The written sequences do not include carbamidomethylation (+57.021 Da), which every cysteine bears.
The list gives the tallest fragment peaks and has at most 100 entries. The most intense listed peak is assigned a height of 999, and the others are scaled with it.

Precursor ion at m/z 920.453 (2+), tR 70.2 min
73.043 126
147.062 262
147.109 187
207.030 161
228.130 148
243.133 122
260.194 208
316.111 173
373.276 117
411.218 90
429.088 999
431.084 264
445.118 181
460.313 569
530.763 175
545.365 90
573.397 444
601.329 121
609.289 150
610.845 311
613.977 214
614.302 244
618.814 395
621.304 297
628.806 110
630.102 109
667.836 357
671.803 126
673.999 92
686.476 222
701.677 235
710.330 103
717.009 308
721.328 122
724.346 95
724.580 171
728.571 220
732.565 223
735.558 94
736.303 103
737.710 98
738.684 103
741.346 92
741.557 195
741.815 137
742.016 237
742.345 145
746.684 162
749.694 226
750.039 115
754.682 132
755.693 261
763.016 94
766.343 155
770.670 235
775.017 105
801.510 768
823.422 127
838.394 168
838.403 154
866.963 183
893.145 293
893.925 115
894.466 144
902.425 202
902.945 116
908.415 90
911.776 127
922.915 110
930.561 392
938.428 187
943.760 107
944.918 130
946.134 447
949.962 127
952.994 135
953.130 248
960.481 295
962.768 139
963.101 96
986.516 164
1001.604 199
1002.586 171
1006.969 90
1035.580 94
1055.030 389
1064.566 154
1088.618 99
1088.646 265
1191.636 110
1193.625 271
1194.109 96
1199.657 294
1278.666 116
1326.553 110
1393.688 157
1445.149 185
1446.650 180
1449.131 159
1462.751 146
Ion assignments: 609.29 is y5, 838.39 is y7, 1064.57 is y9, 1193.63 is y10, 243.13 is b2
Proposed peptide: EIAEGFELLTQGEFEK (prob. 90%)
Molecular formula: C83H126N18O29
Calculated mass: 1838.8938 Da
Bonds covered: 5 of 15

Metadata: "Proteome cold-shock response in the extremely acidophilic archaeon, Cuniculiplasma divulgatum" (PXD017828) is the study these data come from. The sample is from Cuniculiplasma divulgatum. Sample conditions: strain: S5 (JCM 30642T); material: cells; medium: modified DSMZ medium 88. Protease: trypsin.